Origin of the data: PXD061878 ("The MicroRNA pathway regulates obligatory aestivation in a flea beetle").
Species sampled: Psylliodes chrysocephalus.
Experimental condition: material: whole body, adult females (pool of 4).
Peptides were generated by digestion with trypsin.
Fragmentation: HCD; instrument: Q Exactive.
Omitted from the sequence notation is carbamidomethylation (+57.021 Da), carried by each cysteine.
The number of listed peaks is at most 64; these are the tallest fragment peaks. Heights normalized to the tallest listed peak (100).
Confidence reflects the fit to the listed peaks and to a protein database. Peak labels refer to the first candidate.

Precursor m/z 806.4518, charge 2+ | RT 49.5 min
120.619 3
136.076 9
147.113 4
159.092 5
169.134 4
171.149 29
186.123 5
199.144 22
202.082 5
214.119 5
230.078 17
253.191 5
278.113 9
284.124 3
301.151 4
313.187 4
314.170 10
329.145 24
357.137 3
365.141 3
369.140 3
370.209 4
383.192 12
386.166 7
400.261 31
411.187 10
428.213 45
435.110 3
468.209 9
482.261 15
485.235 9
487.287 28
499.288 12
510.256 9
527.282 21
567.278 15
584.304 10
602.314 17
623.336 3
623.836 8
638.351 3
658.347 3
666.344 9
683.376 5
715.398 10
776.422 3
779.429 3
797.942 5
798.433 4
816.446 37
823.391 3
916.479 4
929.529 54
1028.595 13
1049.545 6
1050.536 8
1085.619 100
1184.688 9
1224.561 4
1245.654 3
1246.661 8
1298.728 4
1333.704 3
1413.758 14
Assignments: 147.113 is y1, 487.287 is y5, 602.314 is y6, 715.398 is y7, 816.446 is y8, 929.529 is y9, 1028.595 is y10, 1085.619 is y11, 1184.688 is y12, 1298.728 is y13, 1413.758 is y14, 199.144 is b2, 314.170 is b3, 428.213 is b4, 527.282 is b5, 584.304 is b6, 683.376 is b7, 798.433 is y8-H2O, 411.187 is b4-NH3, 510.256 is b5-NH3, 567.278 is b6-NH3, 666.344 is b7-NH3, 779.429 is b8-NH3, 171.149 is a2, 499.288 is a5, 797.942 is parent-NH3++, 186.123 is int NV-CO, 202.082 is int DN-CO, 214.119 is int NV, 230.078 is int DN, 329.145 is int VDN, 370.209 is int NVGV, 386.166 is int DNVG
Top candidate: VVDNVGVITIDSPGVK
P(correct): 99%
Modifications: none; Elemental formula: C71H122N18O24; Matched intensity: 75%; Taxon: Psylliodes chrysocephalus; Observed mass: 1610.889 Da